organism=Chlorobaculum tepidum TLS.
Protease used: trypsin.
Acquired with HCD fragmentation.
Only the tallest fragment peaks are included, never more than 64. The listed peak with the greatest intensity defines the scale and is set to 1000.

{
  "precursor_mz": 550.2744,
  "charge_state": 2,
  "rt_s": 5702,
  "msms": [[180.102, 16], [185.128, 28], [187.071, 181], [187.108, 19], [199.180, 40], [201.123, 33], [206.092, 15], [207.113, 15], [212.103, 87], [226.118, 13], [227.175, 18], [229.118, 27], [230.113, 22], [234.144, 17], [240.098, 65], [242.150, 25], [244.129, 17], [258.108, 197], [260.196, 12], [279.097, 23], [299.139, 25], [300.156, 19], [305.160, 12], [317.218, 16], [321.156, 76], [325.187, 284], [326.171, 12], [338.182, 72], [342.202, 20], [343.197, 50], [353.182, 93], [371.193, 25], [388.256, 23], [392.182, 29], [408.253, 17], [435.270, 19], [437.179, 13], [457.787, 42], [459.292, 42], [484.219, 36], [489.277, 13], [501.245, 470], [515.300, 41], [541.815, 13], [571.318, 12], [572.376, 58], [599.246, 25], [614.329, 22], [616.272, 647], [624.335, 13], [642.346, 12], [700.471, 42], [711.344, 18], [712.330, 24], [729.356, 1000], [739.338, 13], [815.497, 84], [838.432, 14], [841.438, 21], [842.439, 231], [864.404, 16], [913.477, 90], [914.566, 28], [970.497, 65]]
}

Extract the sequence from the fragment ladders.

Precursor m/z = 550.2744, charge = 2+, neutral mass = 1098.534 Da.

y ladder, read from the C-terminal end, beginning with water plus a proton (19.018):
y2 338.182: +319.164 = tentatively R + Y, order unknown
y3 501.245: +163.063 = Y
y4 616.272: +115.027 = D
y5 729.356: +113.084 = L/I
y6 842.439: +113.083 = L/I
y7 913.477: +71.038 = A
y8 970.497: +57.020 = G
Beyond the last y ion, up to the whole peptide (MH+): 129.04 = E

b series read N-terminus first; origin at a proton (1.007):
b? 187.071: +186.064 = tentatively W, or A + D, or E + G, order unknown
b? 258.108: +71.037 = A
b? 371.193: +113.085 = L/I

Result: EGALLDY{319.164}, incomplete where a mass is shown. Each L may be isoleucine.

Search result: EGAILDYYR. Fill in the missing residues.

- YR: calculated 319.164, observed 319.164
Peptide mass: 1098.535 Da (calculated).

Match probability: 99%
Fragment matches: 338.182 (y2 +YR), 501.245 (y3 +Y), 616.272 (y4 +D), 729.356 (y5 +L), 842.439 (y6 +I), 913.477 (y7 +A), 970.497 (y8 +G), 187.071 (b2 +EG), 258.108 (b3 +A), 371.193 (b4 +I), 321.156 (y2-17), 484.219 (y3-17), 599.246 (y4-17), 711.344 (y5-18), 712.330 (y5-17), 240.098 (b3-18), 353.182 (b4-18), 230.113 (a3), 343.197 (a4), 185.128 (int AI), 199.180 (int IL-28), 201.123 (int LD-28), 227.175 (int IL), 229.118 (int LD), 242.150 (int GAI), 279.097 (int DY), 342.202 (int ILD), 392.182 (int LDY)